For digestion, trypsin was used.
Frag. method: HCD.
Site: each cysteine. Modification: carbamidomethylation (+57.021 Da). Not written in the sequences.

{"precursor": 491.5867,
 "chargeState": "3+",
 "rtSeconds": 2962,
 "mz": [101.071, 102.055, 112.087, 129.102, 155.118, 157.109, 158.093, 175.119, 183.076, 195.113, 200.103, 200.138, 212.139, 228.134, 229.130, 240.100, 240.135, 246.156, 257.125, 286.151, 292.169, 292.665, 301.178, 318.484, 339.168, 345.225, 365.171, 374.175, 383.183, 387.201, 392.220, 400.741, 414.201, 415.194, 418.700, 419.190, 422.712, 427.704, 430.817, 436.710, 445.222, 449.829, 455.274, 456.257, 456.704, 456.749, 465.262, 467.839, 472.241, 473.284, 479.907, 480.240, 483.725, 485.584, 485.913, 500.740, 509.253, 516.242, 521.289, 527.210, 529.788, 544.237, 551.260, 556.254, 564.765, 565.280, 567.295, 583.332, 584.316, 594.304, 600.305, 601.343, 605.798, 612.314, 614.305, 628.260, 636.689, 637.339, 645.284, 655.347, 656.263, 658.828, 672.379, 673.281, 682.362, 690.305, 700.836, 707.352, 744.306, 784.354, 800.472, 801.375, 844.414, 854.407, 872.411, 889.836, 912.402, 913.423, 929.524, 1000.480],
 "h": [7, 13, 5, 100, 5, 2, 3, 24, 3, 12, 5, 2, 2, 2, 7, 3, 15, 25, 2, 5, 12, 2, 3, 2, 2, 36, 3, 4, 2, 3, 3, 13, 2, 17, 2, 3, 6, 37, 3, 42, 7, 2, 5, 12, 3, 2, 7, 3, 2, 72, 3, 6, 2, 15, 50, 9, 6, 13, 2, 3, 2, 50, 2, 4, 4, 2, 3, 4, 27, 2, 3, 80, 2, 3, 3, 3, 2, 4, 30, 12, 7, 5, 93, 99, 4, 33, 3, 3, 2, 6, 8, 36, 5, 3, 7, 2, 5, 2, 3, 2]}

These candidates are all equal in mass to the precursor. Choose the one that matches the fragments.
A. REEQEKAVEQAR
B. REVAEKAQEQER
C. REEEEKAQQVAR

REEEEKAQQVAR, candidate C. Matched b and y ions stand at 8 for A, 7 for B and 25 for C.

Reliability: 0.99
Peak annotations: [(175.12, "y1"), (246.16, "y2"), (345.23, "y3"), (473.28, "y4"), (601.34, "y5"), (301.18, "y5^2"), (672.38, "y6"), (800.47, "y7"), (400.74, "y7^2"), (929.52, "y8"), (465.26, "y8^2"), (529.79, "y9^2"), (594.30, "y10^2"), (658.83, "y11^2"), (286.15, "b2"), (415.19, "b3"), (544.24, "b4"), (673.28, "b5"), (801.38, "b6"), (872.41, "b7"), (436.71, "b7^2"), (1000.48, "b8"), (500.74, "b8^2"), (564.77, "b9^2"), (614.31, "b10^2"), (157.11, "y1-H2O"), (158.09, "y1-NH3"), (229.13, "y2-NH3"), (455.27, "y4-H2O"), (456.26, "y4-NH3"), (584.32, "y5-NH3"), (292.67, "y5-NH3^2"), (655.35, "y6-NH3"), (456.75, "y8-NH3^2"), (527.21, "b4-NH3"), (784.35, "b6-NH3"), (854.41, "b7-H2O"), (427.70, "b7-H2O^2"), (556.25, "b9-NH3^2"), (387.20, "a3"), (516.24, "a4"), (645.28, "a5"), (844.41, "a7"), (485.58, "parent-H2O^3"), (485.91, "parent-NH3^3"), (200.10, "internal AQ"), (200.14, "internal KA"), (228.13, "internal QV"), (257.13, "internal QQ"), (101.07, "imm Q"), (102.06, "imm E"), (112.09, "imm R-NH3")]